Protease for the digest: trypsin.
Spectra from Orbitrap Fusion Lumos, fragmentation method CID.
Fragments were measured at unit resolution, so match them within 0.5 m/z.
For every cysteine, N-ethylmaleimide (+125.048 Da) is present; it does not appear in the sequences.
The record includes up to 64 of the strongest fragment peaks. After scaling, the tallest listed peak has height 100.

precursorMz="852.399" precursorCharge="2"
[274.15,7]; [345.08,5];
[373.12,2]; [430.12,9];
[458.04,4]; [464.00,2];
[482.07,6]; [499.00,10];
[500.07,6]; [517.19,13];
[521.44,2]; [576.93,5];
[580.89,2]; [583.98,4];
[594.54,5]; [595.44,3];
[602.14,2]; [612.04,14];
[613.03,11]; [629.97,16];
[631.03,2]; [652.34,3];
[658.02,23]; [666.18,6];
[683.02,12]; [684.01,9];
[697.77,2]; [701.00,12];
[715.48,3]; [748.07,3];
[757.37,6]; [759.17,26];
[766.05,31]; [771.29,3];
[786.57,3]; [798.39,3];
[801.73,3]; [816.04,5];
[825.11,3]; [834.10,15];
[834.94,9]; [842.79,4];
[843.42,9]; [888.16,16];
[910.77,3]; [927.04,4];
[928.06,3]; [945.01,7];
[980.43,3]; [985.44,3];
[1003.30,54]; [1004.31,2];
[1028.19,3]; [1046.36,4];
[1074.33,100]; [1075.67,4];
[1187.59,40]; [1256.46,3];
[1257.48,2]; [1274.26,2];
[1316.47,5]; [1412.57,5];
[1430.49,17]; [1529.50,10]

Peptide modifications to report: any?
No, nothing to report.

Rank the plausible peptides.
{"TATNEIADETCGVVR": "99%"}

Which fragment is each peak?
373.12 y3
430.12 y4
499.00 b5-H2O
517.19 b5
602.14 a6
612.04 b6-H2O
629.97 b6
631.03 b6 iso1
658.02 y5
683.02 b7-H2O
701.00 b7
759.17 y6
766.05 y13++
798.39 b8-H2O
801.73 y14++
816.04 b8
843.42 precursor-H2O++
888.16 y7
1003.30 y8
1004.31 y8 iso1
1028.19 b10-H2O
1046.36 b10
1074.33 y9
1187.59 y10
1256.46 b11-H2O
1274.26 b11
1316.47 y11
1430.49 y12 or b13
1529.50 b14